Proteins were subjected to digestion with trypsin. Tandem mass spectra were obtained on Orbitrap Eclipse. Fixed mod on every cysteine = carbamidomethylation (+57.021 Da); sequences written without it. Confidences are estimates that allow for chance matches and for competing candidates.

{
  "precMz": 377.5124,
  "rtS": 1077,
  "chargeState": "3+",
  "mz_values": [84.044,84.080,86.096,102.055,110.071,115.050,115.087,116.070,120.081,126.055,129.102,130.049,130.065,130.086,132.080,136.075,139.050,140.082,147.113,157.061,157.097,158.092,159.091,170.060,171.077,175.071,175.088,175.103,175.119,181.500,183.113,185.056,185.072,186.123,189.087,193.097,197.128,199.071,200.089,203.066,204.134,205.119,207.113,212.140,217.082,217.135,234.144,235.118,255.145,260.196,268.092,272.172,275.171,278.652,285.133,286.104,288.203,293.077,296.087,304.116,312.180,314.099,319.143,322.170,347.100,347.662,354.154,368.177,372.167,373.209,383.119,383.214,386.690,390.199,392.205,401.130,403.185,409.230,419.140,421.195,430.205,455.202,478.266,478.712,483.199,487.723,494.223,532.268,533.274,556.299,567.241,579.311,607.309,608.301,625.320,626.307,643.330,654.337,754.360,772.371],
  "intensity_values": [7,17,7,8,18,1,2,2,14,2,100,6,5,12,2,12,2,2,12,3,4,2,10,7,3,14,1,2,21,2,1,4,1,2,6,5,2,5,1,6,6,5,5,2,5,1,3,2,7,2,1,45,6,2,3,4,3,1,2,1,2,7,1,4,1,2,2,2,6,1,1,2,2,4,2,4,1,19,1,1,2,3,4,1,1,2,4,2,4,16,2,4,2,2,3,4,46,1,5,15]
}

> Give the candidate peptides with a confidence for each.
GVDSESFHPR
Conf.: almost certain

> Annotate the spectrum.
175.119: y1; 272.172: y2; 409.230: y3; 205.119: y3 2+; 556.299: y4; 278.652: y4 2+; 643.330: y5; 322.170: y5 2+; 772.371: y6; 386.690: y6 2+; 430.205: y7 2+; 487.723: y8 2+; 157.097: b2; 478.712: b9 2+; 158.092: y1-NH3; 255.145: y2-NH3; 392.205: y3-NH3; 625.320: y5-H2O; 626.307: y5-NH3; 754.360: y6-H2O; 129.102: a2; 175.071: internal DS-CO; 185.056: internal DS-H2O; 189.087: internal SE-CO; 199.071: internal SE-H2O; 203.066: internal DS; 217.082: internal SE; 235.118: internal HP; 285.133: internal FH; 286.104: internal SES-H2O; 304.116: internal SES; 354.154: internal SFH-H2O; 372.167: internal SFH; 419.140: internal DSES; 84.044: E-H2O immonium; 102.055: E immonium; 110.071: H immonium; 120.081: F immonium

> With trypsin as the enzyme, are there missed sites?
No missed cleavages.

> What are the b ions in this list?
b2 and b9.